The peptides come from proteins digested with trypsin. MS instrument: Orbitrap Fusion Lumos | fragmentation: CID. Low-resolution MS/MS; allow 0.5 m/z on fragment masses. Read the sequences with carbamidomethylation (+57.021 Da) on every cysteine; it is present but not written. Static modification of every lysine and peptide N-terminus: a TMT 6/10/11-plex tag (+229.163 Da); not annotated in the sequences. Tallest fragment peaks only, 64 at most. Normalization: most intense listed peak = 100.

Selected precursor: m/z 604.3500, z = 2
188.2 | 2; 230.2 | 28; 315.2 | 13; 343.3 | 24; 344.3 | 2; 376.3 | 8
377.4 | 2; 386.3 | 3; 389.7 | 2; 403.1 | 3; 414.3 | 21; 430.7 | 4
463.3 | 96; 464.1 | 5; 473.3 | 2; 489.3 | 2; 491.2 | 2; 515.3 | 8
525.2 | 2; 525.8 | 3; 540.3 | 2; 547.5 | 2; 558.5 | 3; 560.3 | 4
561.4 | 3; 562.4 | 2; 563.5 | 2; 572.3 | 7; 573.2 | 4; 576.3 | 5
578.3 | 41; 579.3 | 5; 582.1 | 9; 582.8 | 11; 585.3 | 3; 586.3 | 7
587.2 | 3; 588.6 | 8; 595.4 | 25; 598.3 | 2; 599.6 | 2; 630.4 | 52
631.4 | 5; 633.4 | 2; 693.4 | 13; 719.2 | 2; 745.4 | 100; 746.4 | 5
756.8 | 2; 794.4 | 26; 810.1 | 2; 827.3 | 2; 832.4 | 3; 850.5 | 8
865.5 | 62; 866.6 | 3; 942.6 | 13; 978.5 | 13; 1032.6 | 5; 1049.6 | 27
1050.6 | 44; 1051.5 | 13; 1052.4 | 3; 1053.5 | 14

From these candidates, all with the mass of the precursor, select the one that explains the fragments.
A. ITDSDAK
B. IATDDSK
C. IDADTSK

B: IATDDSK. Matched b and y ions per candidate: 5 for A, 12 for B and 6 for C.

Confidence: high, 99%
Matched peaks: a1 = 315.2, b1 = 343.3, y1 = 376.3, y1 M+1 = 377.4, a2 = 386.3, b2 = 414.3, y2 = 463.3, y2 M+1 = 464.1, b3 = 515.3, y3-H2O = 560.3, y3 = 578.3, y3 M+1 = 579.3, parent-H2O++ = 595.4, b4 = 630.4, b4 M+1 = 631.4, y4 = 693.4, b5 = 745.4, b5 M+1 = 746.4, y5 = 794.4, b6 = 832.4, y6 = 865.5, y6 M+1 = 866.6